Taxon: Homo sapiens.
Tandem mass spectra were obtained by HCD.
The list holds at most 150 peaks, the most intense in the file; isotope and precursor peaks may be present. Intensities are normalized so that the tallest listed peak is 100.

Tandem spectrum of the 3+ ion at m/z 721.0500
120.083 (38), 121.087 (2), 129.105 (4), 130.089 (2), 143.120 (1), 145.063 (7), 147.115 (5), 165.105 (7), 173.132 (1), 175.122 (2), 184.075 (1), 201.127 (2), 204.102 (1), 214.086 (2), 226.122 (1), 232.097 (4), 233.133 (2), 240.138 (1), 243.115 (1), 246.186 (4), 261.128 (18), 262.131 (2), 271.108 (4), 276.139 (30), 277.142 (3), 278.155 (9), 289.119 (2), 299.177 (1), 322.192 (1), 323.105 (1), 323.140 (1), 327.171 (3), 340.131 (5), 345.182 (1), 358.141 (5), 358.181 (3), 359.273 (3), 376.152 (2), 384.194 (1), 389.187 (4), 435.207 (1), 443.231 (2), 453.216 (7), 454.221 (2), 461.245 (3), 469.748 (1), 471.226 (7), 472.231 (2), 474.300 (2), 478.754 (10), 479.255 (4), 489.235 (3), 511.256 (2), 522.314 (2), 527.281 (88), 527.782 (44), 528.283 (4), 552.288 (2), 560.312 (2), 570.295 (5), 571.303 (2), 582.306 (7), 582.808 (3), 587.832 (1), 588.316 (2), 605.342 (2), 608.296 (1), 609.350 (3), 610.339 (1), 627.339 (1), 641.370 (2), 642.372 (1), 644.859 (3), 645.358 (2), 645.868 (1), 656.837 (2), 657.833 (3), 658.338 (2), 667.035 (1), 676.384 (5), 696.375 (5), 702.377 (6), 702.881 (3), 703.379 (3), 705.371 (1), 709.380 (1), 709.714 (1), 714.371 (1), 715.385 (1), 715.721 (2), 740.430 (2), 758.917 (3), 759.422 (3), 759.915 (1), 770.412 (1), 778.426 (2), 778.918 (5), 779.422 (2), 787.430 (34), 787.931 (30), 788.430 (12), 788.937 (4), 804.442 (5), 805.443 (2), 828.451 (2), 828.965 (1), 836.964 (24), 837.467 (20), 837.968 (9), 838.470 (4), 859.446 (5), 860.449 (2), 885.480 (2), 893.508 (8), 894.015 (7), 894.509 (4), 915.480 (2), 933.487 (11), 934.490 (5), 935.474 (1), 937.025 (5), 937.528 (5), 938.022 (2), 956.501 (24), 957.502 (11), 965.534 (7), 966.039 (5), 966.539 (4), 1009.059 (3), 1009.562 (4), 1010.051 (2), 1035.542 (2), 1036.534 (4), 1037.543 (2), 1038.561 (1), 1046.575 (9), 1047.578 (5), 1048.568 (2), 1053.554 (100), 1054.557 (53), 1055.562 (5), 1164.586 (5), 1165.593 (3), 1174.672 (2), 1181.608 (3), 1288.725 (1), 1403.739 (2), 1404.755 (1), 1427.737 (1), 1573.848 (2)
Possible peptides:
- SGSGSLVGIDNKIEQAMDLVK (99%)
Modifications: none
Elemental formula: C91H157N25O33S
Monoisotopic mass: 2160.1096 Da
Cleavages seen: 19 of 20
Taxon: Homo sapiens
Order taken from the database: S1-G2
Labelled peaks: [(129.11, "y1-H2O+"), (130.09, "y1-NH3+"), (145.06, "b2+"), (147.12, "y1+"), (204.10, "a3+"), (214.09, "b3-H2O+"), (232.10, "b3+"), (246.19, "y2+"), (271.11, "b4-H2O+"), (289.12, "b4+"), (345.18, "SGSL internal"), (358.14, "b5-H2O+"), (358.18, "DNK internal"), (359.27, "y3+"), (376.15, "b5+"), (461.25, "a6+"), (471.23, "b6-H2O+"), (472.23, "b6-H2O+ M+1"), (474.30, "y4+"), (489.24, "b6+"), (570.30, "b7-H2O+"), (571.30, "b7-H2O+ M+1"), (587.83, "y10++"), (588.32, "y5-NH3+"), (605.34, "y5+"), (644.86, "y11++"), (645.36, "y11++ M+1"), (676.38, "y6+"), (702.38, "y12++"), (702.88, "y12++ M+1"), (703.38, "y12++ M+2"), (758.92, "y13++"), (759.42, "y13++ M+1"), (778.43, "y14-H2O++"), (778.92, "y14-NH3++"), (779.42, "y14-NH3++ M+1"), (787.43, "y14++"), (787.93, "y14++ M+1"), (788.43, "y14++ M+2"), (788.94, "y14++ M+3"), (804.44, "y7+"), (805.44, "y7+ M+1"), (828.45, "y15-NH3++"), (836.96, "y15++"), (837.47, "y15++ M+1"), (837.97, "y15++ M+2"), (838.47, "y15++ M+3"), (893.51, "y16++"), (894.02, "y16++ M+1"), (894.51, "y16++ M+2"), (915.48, "y8-H2O+"), (933.49, "y8+"), (934.49, "y8+ M+1"), (937.03, "y17++"), (937.53, "y17++ M+1"), (938.02, "y17++ M+2"), (965.53, "y18++"), (966.04, "y18++ M+1"), (966.54, "y18++ M+2"), (1009.06, "y19++"), (1009.56, "y19++ M+1"), (1046.58, "y9+"), (1047.58, "y9+ M+1"), (1174.67, "y10+"), (1288.73, "y11+"), (1403.74, "y12+"), (1404.76, "y12+ M+1"), (1573.85, "y14+")]